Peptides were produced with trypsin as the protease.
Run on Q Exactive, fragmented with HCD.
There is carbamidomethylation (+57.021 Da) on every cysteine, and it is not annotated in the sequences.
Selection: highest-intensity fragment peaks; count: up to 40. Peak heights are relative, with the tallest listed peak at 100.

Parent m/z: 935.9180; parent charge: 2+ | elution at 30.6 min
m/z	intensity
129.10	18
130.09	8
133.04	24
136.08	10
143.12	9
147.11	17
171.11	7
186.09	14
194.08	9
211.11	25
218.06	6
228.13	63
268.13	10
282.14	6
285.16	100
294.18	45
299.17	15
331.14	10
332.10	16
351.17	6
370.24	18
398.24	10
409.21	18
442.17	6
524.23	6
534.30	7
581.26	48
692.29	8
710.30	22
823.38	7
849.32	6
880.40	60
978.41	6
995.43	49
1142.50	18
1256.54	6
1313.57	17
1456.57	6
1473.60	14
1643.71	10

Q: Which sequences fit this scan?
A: {"VQGLCGNFN[Deamidated]GLEGDDFK": "near certain, 99%"}

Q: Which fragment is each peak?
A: 147.11: y1, 294.18: y2, 409.21: y3, 524.23: y4, 581.26: y5, 710.30: y6, 823.38: y7, 880.40: y8, 995.43: y9, 1142.50: y10, 1256.54: y11, 1313.57: y12, 1473.60: y13, 1643.71: y15, 228.13: b2, 285.16: b3, 398.24: b4, 129.10: y1-H2O, 130.09: y1-NH3, 692.29: y6-H2O, 978.41: y9-NH3, 1456.57: y13-NH3, 211.11: b2-NH3, 268.13: b3-NH3, 370.24: a4, 143.12: GL-CO internal, 171.11: GL internal, 186.09: QG internal, 218.06: CG internal, 299.17: QGL internal, 331.14: GLC internal, 332.10: CGN internal, 133.04: immonium C(cam)

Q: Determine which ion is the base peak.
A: The ion at m/z 285.16 is b3, corresponding to the first 3 residues (VQG), charge 1+.

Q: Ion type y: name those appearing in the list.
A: y1, y2, y3, y4, y5, y6, y7, y8, y9, y10, y11, y12, y13 and y15.

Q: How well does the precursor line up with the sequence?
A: With a calculated m/z of 935.9174, the error comes to +0.6 ppm.